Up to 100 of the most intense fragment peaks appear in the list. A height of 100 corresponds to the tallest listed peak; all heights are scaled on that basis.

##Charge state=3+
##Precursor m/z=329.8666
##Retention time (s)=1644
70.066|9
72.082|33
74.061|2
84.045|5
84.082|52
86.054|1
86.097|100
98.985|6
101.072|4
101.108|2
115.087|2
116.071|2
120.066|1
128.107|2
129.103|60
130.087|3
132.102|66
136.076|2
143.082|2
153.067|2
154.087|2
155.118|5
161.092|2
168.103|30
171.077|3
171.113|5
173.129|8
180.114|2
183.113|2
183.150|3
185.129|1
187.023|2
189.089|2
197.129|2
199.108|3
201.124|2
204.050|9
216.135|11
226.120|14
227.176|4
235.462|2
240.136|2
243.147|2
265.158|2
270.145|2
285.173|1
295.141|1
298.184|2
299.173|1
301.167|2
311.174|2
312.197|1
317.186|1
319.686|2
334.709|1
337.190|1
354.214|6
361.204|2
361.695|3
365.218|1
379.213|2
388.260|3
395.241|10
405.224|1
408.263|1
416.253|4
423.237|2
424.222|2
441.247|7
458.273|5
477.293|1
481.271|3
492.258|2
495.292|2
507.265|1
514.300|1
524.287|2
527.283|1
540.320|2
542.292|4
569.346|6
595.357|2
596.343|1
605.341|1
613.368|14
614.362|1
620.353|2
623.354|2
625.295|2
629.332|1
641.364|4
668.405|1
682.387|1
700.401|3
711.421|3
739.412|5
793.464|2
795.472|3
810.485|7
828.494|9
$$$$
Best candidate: KSPQKSTVL - confident
Formula: C43H78N12O14
Calculated mass: 986.5760 Da
Protein match: ATP-dependent RNA helicase DDX18 (DDX18, Q9NVP1)
Protein's organism: Homo sapiens
Neutral mass: 986.578 Da
What each peak is: [(132.102, "y1"), (216.135, "b2"), (441.247, "b4"), (569.346, "b5"), (285.173, "b5^2+"), (379.213, "b7^2+"), (199.108, "b2-NH3"), (423.237, "b4-H2O"), (424.222, "b4-NH3"), (319.686, "b6-H2O^2+"), (739.412, "b7-H2O"), (101.108, "a1"), (299.173, "KST-H2O internal"), (317.186, "KST internal"), (354.214, "PQK internal"), (416.253, "KSTV internal"), (542.292, "PQKST internal"), (641.364, "PQKSTV internal"), (70.066, "imm P"), (72.082, "imm V"), (74.061, "imm T"), (84.045, "imm Q-NH3"), (84.082, "imm K-NH3"), (86.097, "imm L/I"), (101.072, "imm Q")]

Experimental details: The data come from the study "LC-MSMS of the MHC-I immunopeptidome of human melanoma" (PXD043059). Material from Homo sapiens was analysed. The sample: extract: MHC class I immunoprecipitated peptides. Proteolytic digestion was not part of the sample preparation. Measurements were performed with orbitrap as the instrument.